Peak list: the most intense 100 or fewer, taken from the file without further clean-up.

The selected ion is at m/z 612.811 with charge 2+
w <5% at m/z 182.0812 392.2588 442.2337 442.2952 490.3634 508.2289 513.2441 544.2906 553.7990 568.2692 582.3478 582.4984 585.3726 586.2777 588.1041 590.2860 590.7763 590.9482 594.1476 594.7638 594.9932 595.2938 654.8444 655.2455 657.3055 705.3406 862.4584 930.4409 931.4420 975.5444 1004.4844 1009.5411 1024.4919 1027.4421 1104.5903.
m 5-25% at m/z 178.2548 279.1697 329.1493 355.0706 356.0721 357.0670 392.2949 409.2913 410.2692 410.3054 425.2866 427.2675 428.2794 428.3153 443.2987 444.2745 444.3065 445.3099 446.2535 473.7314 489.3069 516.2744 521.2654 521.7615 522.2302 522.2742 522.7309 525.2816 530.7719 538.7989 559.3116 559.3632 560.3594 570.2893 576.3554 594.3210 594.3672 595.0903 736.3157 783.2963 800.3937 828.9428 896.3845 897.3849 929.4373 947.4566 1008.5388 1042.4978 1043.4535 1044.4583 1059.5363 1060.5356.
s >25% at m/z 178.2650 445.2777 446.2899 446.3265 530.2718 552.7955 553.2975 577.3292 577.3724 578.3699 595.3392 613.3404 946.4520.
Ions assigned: y2 +LF 279.1697, y3 +L 392.2588, y4 +P 489.3069, y8 1008.5388, b6 736.3157, b8 +PL 946.4520, b8 2+ 473.7314, b9 +L 1059.5363, b9 2+ 530.2718, b9-H2O 2+ 521.2654, b9-NH3 2+ 521.7615, b9 2+ 13C 530.7719, b8 13C 947.4566, y8 13C 1009.5411, b9 13C 1060.5356
Hits:
* SEFKDEPLLF 98%
PTMs: none | Formula: C58H85N11O18 | Share of listed intensity explained: 17% | Bonds covered: 5 of 9 | Organism: Homo sapiens | Precursor neutral mass: 1223.607 Da | Order not fixed by the main ion series: S1-E2, F3-E6

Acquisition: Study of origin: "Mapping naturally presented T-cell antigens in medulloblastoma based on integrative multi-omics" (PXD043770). Organism of origin: Homo sapiens. Sample details: material: brain tumor tissue; clinical group: medulloblastoma; extract: HLA class I immunoprecipitation (W6/32). Measurement was carried out with no protease digestion. Instrument: Orbitrap Fusion Lumos; fragmentation: CID.